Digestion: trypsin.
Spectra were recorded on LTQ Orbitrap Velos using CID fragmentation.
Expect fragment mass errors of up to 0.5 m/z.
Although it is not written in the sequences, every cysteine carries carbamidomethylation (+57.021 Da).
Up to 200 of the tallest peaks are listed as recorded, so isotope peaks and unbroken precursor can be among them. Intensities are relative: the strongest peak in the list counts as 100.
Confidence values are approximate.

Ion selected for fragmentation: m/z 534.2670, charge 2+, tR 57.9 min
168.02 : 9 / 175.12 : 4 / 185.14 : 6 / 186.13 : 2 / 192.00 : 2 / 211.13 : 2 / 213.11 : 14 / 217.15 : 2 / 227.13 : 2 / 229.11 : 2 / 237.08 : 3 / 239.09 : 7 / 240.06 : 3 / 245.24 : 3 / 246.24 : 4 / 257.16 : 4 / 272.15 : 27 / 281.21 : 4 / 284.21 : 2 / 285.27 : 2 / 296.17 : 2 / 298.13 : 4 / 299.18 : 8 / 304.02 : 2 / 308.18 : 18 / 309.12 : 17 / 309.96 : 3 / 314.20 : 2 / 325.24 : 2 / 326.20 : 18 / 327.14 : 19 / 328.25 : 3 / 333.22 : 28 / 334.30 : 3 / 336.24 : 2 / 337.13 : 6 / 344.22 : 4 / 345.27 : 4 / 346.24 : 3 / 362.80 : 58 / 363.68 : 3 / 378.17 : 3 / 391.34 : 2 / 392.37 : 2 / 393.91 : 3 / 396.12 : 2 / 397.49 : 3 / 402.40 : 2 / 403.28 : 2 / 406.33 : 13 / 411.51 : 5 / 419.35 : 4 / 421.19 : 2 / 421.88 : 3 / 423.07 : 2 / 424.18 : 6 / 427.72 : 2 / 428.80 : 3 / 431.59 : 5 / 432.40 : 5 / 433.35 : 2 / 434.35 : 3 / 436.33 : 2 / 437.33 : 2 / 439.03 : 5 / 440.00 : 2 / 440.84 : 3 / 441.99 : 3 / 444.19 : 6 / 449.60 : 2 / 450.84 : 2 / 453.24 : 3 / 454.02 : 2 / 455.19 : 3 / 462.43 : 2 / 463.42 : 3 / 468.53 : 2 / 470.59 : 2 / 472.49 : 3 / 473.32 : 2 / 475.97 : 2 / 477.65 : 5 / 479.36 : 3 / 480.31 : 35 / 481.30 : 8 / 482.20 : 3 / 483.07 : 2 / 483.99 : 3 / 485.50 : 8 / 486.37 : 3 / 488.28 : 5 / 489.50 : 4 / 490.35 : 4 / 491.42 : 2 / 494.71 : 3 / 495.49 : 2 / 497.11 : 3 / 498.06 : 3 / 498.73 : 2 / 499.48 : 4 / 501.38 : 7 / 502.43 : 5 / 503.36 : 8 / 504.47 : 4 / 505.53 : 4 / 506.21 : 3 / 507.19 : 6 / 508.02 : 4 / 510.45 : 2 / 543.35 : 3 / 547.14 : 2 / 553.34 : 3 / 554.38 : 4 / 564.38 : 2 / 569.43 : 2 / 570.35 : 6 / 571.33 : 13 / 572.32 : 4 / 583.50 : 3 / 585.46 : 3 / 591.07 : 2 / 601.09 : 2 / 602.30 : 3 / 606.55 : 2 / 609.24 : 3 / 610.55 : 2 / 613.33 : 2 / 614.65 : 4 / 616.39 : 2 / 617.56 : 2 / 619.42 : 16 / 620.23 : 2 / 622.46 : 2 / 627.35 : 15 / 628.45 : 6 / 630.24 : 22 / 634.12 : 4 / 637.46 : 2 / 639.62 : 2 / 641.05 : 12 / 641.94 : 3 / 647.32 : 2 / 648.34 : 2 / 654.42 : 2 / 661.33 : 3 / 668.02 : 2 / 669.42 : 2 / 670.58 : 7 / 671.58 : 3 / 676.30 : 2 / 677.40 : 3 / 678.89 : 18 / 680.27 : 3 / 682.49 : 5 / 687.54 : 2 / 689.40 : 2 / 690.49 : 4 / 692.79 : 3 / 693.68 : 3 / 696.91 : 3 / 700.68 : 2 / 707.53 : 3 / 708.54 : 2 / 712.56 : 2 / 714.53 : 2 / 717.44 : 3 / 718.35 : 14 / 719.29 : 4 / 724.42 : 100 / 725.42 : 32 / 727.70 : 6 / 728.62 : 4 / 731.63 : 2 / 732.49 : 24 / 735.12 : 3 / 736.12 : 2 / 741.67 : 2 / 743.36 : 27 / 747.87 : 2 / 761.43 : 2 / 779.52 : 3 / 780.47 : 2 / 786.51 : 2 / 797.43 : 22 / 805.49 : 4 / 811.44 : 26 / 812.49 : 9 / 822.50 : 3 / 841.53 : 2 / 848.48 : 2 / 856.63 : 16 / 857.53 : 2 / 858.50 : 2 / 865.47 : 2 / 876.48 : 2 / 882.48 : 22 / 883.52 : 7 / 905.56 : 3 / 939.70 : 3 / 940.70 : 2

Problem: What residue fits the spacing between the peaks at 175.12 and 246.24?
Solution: That is a gap of 71.12, so it matches alanine (A) (residue mass 71.04).

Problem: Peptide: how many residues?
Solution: Residues: 10.

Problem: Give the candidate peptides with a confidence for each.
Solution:
1) QGASPFFSAR [near certain]

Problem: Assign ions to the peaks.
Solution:
175.12 y1
246.24 y2
333.22 y3
480.31 y4
627.35 y5
724.42 y6
362.80 y6(2+)
811.44 y7
406.33 y7(2+)
882.48 y8
257.16 b3
344.22 b4
822.50 b8
168.02 b2-18
326.20 b4-18
327.14 b4-17
571.33 b6-17
718.35 b7-17
481.30 y4 M+1
572.32 b6-17 M+1
628.45 y5 M+1
719.29 b7-17 M+1
725.42 y6 M+1
812.49 y7 M+1
883.52 y8 M+1

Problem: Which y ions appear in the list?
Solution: y1, y2, y3, y4, y5, y6, y7 and y8.

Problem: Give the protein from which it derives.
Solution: YbhB/YbcL family Raf kinase inhibitor-like protein (mhp434, Q600M1, Mesomycoplasma hyopneumoniae), residues 237 to 246.